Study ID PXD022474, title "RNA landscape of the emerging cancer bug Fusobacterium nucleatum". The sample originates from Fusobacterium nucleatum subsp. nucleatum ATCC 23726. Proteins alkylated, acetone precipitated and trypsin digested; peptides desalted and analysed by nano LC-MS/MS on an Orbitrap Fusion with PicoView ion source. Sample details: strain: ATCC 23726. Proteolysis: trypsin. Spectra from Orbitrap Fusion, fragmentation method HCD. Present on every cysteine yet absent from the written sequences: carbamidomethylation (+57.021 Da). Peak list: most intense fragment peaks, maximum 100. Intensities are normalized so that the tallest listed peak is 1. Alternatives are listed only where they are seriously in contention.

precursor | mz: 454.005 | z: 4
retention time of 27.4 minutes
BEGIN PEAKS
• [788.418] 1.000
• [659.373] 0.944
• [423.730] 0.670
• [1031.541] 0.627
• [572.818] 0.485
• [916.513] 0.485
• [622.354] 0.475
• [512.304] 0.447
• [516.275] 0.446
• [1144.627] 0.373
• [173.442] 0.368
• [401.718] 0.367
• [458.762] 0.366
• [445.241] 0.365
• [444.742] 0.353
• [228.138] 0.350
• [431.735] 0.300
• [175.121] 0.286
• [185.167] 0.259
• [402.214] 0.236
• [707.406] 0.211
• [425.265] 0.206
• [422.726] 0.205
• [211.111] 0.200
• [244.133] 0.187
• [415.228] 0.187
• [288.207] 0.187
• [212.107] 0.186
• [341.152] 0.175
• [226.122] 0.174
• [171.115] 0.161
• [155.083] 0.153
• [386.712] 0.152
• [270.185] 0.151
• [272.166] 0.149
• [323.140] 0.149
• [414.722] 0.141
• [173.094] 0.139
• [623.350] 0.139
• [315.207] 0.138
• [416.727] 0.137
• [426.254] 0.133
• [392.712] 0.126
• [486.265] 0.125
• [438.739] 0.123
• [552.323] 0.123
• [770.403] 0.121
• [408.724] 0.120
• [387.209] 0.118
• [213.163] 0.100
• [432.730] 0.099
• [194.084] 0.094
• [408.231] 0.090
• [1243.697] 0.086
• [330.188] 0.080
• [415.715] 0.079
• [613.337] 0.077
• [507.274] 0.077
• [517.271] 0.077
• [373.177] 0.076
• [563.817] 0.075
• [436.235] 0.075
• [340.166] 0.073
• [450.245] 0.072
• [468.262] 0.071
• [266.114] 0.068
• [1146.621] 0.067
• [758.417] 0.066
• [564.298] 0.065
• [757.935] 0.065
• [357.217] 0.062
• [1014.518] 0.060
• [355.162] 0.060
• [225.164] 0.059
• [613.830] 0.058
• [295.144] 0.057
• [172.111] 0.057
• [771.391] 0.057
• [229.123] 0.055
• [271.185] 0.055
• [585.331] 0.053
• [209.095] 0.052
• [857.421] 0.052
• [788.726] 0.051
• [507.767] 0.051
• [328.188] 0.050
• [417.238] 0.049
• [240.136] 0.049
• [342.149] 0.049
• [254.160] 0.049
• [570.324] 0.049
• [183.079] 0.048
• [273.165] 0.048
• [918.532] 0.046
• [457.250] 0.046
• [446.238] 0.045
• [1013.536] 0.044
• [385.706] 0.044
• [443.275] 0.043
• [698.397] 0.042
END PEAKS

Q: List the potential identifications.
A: VQATGIVLDKEFSHLR (very strong, 99%)

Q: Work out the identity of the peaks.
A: y1 (175.12); y2 (288.21); y3 (425.27); y4 (512.30); y5 (659.37); y5++ (330.19); y6 (788.42); y7 (916.51); y7++ (458.76); y8 (1031.54); y8++ (516.28); y9 (1144.63); y9++ (572.82); y10 (1243.70); y10++ (622.35); y12++ (707.41); y13++ (757.94); b2 (228.14); b5 (457.25); y6-H2O (770.40); y6-NH3 (771.39); y6-H2O++ (385.71); y7-NH3++ (450.25); y8-H2O (1013.54); y8-NH3 (1014.52); y8-H2O++ (507.27); y9-H2O++ (563.82); y9-NH3++ (564.30); y12-H2O++ (698.40); b2-NH3 (211.11); b6-H2O (552.32); internal-AT-H2O (155.08); internal-GI (171.12); internal-AT (173.09); internal-IV-CO (185.17); internal-IV (213.16); internal-LD (229.12); internal-DK (244.13); internal-GIV (270.19); internal-TGI (272.17); internal-LDK (357.22); internal-DKE (373.18); internal-LDKE (486.27)